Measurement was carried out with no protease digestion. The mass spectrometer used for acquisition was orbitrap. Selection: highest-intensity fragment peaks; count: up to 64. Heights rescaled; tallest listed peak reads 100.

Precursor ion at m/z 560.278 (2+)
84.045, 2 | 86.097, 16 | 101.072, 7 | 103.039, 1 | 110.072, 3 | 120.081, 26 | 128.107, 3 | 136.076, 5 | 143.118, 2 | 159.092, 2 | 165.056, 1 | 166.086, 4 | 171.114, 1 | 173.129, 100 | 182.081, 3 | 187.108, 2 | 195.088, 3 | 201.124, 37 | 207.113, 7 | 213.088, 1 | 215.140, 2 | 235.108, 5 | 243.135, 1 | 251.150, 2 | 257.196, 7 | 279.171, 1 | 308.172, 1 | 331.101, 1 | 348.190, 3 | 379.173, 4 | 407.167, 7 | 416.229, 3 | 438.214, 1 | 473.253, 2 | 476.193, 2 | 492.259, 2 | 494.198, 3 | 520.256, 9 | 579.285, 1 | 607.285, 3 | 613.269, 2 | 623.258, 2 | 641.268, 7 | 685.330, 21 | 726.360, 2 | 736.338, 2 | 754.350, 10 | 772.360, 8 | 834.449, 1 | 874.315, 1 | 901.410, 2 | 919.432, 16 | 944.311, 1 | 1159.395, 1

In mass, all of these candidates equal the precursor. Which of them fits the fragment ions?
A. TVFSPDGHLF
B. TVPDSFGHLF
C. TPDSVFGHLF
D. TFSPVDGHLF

Answer A: TVFSPDGHLF.

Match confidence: 0.99
Fragment annotation:
  86.097 imm. L/I
  110.072 imm. H
  120.081 imm. F
  166.086 y_1
  173.129 a_2
  195.088 internal GH
  201.124 b_2
  207.113 internal FS-CO
  213.088 internal PD
  235.108 internal FS
  251.150 internal HL
  279.171 y_2
  308.172 internal GHL
  348.190 b_3
  407.167 internal PDGH
  416.229 y_3
  473.253 y_4
  685.330 y_6
  754.350 y_7-H2O
  772.360 y_7
  919.432 y_8